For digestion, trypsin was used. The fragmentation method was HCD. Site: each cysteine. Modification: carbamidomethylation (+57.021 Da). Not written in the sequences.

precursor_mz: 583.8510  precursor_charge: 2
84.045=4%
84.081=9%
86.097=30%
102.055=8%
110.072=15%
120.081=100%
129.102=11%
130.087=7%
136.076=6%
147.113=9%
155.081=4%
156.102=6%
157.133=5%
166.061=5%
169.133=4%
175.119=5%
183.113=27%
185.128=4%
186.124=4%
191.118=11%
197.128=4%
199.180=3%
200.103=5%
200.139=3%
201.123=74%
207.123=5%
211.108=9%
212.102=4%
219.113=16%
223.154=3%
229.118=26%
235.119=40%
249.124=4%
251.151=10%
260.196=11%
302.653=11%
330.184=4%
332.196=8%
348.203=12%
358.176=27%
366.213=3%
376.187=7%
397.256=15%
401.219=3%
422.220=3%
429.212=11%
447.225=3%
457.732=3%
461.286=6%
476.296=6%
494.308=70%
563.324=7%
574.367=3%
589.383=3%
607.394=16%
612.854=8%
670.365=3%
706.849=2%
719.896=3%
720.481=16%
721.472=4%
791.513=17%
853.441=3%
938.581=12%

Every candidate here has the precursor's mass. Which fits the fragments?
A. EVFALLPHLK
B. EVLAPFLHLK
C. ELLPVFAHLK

Candidate A. Totals of matched b and y ions: 11 for A, 5 for B and 3 for C.

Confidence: 99%
Fragment matches:
147.11,y1
260.20,y2
397.26,y3
494.31,y4
607.39,y5
720.48,y6
791.51,y7
938.58,y8
229.12,b2
376.19,b3
447.23,b4
129.10,y1-H2O
130.09,y1-NH3
476.30,y4-H2O
461.29,y8-NH3²⁺
211.11,b2-H2O
358.18,b3-H2O
429.21,b4-H2O
102.06,a1
201.12,a2
157.13,int AL-CO
185.13,int AL
191.12,int FA-CO
207.12,int PH-CO
219.11,int FA
223.15,int HL-CO
235.12,int PH
251.15,int HL
332.20,int FAL
348.20,int LPH
84.05,Imm-E-H2O
84.08,Imm-K-NH3
86.10,Imm-L/I
110.07,Imm-H
120.08,Imm-F